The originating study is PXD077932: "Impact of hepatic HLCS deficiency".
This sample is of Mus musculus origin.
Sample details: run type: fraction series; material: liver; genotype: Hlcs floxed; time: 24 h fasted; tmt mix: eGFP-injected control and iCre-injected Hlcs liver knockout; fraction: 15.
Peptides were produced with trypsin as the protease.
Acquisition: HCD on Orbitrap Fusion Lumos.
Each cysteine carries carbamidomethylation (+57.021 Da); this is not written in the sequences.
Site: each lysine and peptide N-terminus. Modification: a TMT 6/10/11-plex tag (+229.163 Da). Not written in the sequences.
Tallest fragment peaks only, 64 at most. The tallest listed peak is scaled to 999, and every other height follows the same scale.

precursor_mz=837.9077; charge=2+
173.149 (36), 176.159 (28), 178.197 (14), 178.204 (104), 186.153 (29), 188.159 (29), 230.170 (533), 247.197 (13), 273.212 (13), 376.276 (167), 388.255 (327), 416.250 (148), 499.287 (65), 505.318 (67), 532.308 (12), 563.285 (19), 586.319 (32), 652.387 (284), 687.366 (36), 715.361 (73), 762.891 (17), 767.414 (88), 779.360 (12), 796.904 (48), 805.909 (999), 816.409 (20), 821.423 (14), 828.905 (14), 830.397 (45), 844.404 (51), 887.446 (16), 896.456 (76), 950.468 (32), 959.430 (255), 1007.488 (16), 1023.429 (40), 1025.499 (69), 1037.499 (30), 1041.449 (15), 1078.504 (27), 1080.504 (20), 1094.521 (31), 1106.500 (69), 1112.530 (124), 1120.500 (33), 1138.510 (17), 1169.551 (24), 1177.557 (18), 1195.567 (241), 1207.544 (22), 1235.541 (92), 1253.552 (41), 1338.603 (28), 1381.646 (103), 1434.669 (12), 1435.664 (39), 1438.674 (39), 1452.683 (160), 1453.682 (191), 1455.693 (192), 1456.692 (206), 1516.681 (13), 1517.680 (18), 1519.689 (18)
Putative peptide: WM(ox)SEEDFEK
Conf.: 0.99
Molecular formula: C69[13C]8H113N13[15N]2O24S; Calculated monoisotopic mass: 1673.8013 Da; Mass error: -0.3 ppm; Bonds covered: 8 of 8; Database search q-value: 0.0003; Organism: Mus musculus
Peak labels:
precursor-CH4SO^2+: 805.909
cleaved tag: 230.170
a1: 388.255
y3: 652.387
b6-CH4SO: 959.430
y8-CH4SO: 1195.567
y1: 376.276
b1: 416.250
y7: 1112.530
b8-CH4SO: 1235.541
y4: 767.414
y5: 896.456
b4-CH4SO: 715.361
y6: 1025.499
b7-CH4SO: 1106.500
y2: 505.318
b2-CH4SO: 499.287
b5-CH4SO: 844.404
b6: 1023.429
b3-CH4SO: 586.319
y7-H2O: 1094.521
b2: 563.285
y6-H2O: 1007.488
precursor-H2O^2+: 828.905
b4: 779.360